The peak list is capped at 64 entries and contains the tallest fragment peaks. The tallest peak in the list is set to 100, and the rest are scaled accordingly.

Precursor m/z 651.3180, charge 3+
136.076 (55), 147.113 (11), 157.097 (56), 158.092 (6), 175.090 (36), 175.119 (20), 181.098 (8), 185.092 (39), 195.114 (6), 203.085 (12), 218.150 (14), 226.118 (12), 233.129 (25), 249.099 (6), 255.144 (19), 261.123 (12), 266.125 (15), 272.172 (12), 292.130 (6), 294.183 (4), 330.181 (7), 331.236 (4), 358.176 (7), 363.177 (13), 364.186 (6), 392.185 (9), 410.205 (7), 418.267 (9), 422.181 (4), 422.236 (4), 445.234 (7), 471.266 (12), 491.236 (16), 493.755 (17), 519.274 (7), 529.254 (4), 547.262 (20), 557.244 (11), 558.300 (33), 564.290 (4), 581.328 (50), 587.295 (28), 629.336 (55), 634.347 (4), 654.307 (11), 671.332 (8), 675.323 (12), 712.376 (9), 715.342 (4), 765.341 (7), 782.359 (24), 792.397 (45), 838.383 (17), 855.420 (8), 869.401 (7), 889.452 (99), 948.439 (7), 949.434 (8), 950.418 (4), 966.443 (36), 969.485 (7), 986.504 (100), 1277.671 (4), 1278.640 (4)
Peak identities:
- 136.08: immonium Y
- 157.10: a2
- 158.09: y1-NH3
- 175.12: y1
- 185.09: b2
- 195.11: int PP
- 226.12: int PQ
- 233.13: int PY-CO
- 255.14: y2-NH3
- 261.12: int PY
- 266.13: int QH
- 272.17: y2
- 292.13: int QY
- 358.18: int PPY
- 363.18: int PQH
- 410.21: b4
- 445.23: y8^2+
- 471.27: y4
- 491.24: int PQHQ
- 493.76: y9^2+
- 529.25: b5-H2O
- 547.26: b5
- 557.24: int QHQY
- 558.30: y5
- 629.34: y6
- 675.32: b6
- 782.36: int PQHQYQ
- 792.40: y7
- 838.38: b7
- 889.45: y8
- 948.44: b8-H2O
- 966.44: b8
- 969.49: y9-NH3
- 986.50: y9
Proposed peptide: PSPQHQYQPPYASAQPR (prob. 99%)
Formula: C87H126N26O26
Mass error: -0.8 ppm
Explained intensity: 74%
Backbone bonds with an ion: 13 of 16
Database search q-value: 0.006
Measured neutral mass: 1950.932 Da

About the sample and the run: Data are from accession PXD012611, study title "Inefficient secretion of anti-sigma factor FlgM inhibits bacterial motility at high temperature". Organism of origin: Escherichia coli. The peptides result from digestion with trypsin. The spectra were recorded on Q Exactive.